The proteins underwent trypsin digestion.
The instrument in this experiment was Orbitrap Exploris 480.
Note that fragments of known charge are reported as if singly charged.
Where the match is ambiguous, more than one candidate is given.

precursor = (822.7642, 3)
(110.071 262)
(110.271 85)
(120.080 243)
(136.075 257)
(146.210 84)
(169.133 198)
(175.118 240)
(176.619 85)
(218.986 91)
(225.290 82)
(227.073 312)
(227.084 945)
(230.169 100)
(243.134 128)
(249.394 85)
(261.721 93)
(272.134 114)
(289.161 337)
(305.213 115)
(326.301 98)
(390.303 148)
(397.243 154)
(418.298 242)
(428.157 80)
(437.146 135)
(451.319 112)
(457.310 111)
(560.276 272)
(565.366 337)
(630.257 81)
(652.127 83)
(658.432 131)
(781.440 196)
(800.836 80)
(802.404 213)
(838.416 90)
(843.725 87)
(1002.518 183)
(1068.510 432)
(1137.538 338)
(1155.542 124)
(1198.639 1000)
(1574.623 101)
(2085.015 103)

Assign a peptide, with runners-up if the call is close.
(+304.21)-IFTDDGDSIPVTVLEVGDNR
Assignment confidence: 99%
Lower-ranked matches: none in contention

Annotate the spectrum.
175.118 = y1, 289.161 = y2, 560.276 = y5, 802.404 = y7, 1002.518 = y9, 1198.639 = y11, 418.298 = b1, 565.366 = b2, 781.440 = b4, 1068.510 = b7, 1155.542 = b8, 272.134 = y2-NH3, 1137.538 = b8-H2O, 390.303 = a1, 243.134 = int. LE, 397.243 = int. SIPV, 120.080 = imm(F), 305.213 = whole tag

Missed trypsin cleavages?
Zero missed sites.

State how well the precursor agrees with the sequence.
Taking 822.7610 as the calculated m/z, the error equals +3.9 ppm.

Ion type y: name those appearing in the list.
y1, y2, y5, y7, y9 and y11.